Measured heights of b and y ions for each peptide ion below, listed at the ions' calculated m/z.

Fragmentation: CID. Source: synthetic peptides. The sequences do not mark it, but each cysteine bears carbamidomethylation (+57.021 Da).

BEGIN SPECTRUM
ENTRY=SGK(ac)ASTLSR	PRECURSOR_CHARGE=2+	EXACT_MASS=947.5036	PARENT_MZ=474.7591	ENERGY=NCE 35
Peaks
- 175.12 | 300 = y1
- 262.15 | 1400 = y2
- 315.17 | 7300 = b3
- 375.24 | 1000 = y3
- 386.20 | 3201 = b4
- 387.70 | 500 = b8^2
- 402.73 | 5200 = y7^2
- 431.24 | 600 = y8^2
- 563.31 | 6802 = y5
- 574.28 | 200 = b6
- 634.35 | 10000 = y6
- 687.37 | 400 = b7
- 774.40 | 200 = b8
- 804.46 | 200 = y7
END SPECTRUM

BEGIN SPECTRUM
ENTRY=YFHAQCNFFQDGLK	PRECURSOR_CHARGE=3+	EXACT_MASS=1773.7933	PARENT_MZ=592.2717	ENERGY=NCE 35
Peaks
- 317.22 | 500 = y3
- 324.15 | 100 = b5^2
- 354.19 | 900 = y6^2
- 404.17 | 600 = b6^2
- 427.72 | 900 = y7^2
- 432.25 | 900 = y4
- 448.20 | 300 = b3
- 461.19 | 1400 = b7^2
- 484.75 | 400 = y8^2
- 519.24 | 300 = b4
- 534.72 | 6401 = b8^2
- 560.30 | 4099 = y5
- 564.76 | 600 = y9^2
- 608.26 | 1000 = b9^2
- 628.79 | 100 = y10^2
- 647.29 | 800 = b5
- 664.31 | 500 = y11^2
- 672.28 | 400 = b10^2
- 707.37 | 10000 = y6
- 729.80 | 400 = b11^2
- 732.84 | 300 = y12^2
- 758.31 | 300 = b12^2
- 806.37 | 700 = y13^2
- 807.32 | 600 = b6
- 814.85 | 600 = b13^2
- 854.44 | 2100 = y7
- 921.37 | 900 = b7
- 968.48 | 500 = y8
- 1068.44 | 600 = b8
END SPECTRUM

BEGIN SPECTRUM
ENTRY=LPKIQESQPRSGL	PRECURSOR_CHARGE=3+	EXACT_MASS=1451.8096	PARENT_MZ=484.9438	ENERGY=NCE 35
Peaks
- 211.14 | 200 = b2
- 265.16 | 1000 = y5^2
- 290.69 | 100 = b5^2
- 329.19 | 300 = y6^2
- 339.24 | 200 = b3
- 355.22 | 400 = b6^2
- 372.70 | 400 = y7^2
- 398.73 | 1200 = b7^2
- 432.26 | 700 = y4
- 437.22 | 200 = y8^2
- 452.32 | 500 = b4
- 462.76 | 4700 = b8^2
- 529.31 | 10000 = y5
- 557.80 | 200 = y10^2
- 580.38 | 500 = b5
- 589.34 | 200 = b10^2
- 621.84 | 1500 = y11^2
- 632.85 | 300 = b11^2
- 657.37 | 1100 = y6
- 661.36 | 3401 = b12^2
- 670.37 | 8799 = y12^2
- 709.42 | 500 = b6
- 744.40 | 500 = y7
- 796.46 | 300 = b7
- 873.44 | 200 = y8
- 924.51 | 300 = b8
END SPECTRUM

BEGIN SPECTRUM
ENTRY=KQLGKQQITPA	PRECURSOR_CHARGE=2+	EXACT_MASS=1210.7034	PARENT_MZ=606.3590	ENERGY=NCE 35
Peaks
- 187.11 | 2400 = y2
- 257.16 | 300 = b2
- 288.16 | 1400 = y3
- 370.24 | 600 = b3
- 427.27 | 200 = b4
- 462.78 | 300 = b8^2
- 513.31 | 3799 = b9^2
- 529.30 | 200 = y5
- 542.31 | 1100 = y10^2
- 555.36 | 800 = b5
- 561.84 | 6299 = b10^2
- 657.36 | 500 = y6
- 683.42 | 200 = b6
- 785.45 | 100 = y7
- 811.48 | 400 = b7
- 842.47 | 1100 = y8
- 924.56 | 3601 = b8
- 955.56 | 1700 = y9
- 1025.61 | 10000 = b9
- 1083.62 | 900 = y10
END SPECTRUM

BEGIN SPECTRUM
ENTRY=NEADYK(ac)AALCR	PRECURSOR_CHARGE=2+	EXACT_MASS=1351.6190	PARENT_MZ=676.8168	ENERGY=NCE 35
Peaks
- 244.09 | 2500 = b2
- 315.13 | 1700 = b3
- 335.15 | 5498 = y2
- 417.69 | 100 = b7^2
- 430.16 | 2000 = b4
- 448.23 | 7700 = y3
- 462.24 | 200 = y7^2
- 519.27 | 7798 = y4
- 519.76 | 1000 = y8^2
- 555.27 | 1100 = y9^2
- 589.76 | 200 = b10^2
- 590.31 | 10000 = y5
- 593.22 | 2000 = b5
- 619.80 | 800 = y10^2
- 760.41 | 6401 = y6
- 763.33 | 4700 = b6
- 834.36 | 3101 = b7
- 905.40 | 3201 = b8
- 923.48 | 4600 = y7
- 1018.48 | 4299 = b9
- 1038.50 | 6001 = y8
- 1109.54 | 9102 = y9
- 1178.51 | 2000 = b10
END SPECTRUM